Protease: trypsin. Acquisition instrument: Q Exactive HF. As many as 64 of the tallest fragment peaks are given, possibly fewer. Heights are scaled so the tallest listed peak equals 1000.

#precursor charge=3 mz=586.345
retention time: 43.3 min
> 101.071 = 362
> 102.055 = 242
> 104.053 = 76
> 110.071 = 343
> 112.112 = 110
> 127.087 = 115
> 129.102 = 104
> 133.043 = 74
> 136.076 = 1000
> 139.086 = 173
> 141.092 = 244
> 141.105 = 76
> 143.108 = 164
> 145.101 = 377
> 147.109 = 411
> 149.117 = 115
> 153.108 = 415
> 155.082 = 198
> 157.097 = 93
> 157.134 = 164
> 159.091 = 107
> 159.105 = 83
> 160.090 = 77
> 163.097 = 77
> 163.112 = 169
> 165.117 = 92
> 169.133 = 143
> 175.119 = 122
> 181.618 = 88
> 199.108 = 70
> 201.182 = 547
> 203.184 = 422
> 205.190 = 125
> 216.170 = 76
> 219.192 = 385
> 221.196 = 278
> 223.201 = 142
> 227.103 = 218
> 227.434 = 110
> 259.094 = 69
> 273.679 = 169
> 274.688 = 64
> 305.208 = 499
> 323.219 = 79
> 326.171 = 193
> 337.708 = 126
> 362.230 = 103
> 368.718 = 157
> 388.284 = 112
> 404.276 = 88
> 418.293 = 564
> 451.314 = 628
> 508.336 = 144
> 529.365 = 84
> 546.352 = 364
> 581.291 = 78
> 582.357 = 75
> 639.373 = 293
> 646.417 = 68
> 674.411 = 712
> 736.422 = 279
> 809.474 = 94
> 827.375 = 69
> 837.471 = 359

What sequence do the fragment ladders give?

Neutral precursor mass: 1756.013 Da, from m/z 586.345 at charge 3+.

From the C-terminus, the y series, with water plus one proton (19.018) as its origin:
y1 451.314: +432.296 = K(+304.21)
y2 582.357: +131.043 = M
y3 639.373: +57.016 = G
y4 736.422: +97.049 = P
From the last y ion up to MH+: 1020.60 = a stretch of undetermined residues

Take a proton (1.007) as the start and read the b series from the N-terminus:
b1 418.293: +417.286 = L/I with the terminal +304.21
b2 546.352: +128.059 = Q
b3 674.411: +128.059 = Q
b4 837.471: +163.060 = Y

The complement of y 736.422 lies 184.13 from b 837.471: perhaps A + L/I (order unknown)

Result: [+304.2054]-LQQY[184.13 Da]PGMK[+304.2054], incomplete where a mass is shown. L = Leu or Ile.

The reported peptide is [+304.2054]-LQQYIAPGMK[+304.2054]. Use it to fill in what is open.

184.13: IA, 184.121 by calculation
Whole peptide: calculated 1756.017 Da, measured 1756.013.

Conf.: almost certain
Fragment assignments: 451.31 = y_1 | 582.36 = y_2 | 639.37 = y_3 | 736.42 = y_4 | 368.72 = y_4^2 | 418.29 = b_1 | 546.35 = b_2 | 674.41 = b_3 | 837.47 = b_4 | 646.42 = a_3 | 809.47 = a_4 | 101.07 = Imm-Q | 104.05 = Imm-M | 136.08 = Imm-Y | 305.21 = tag ion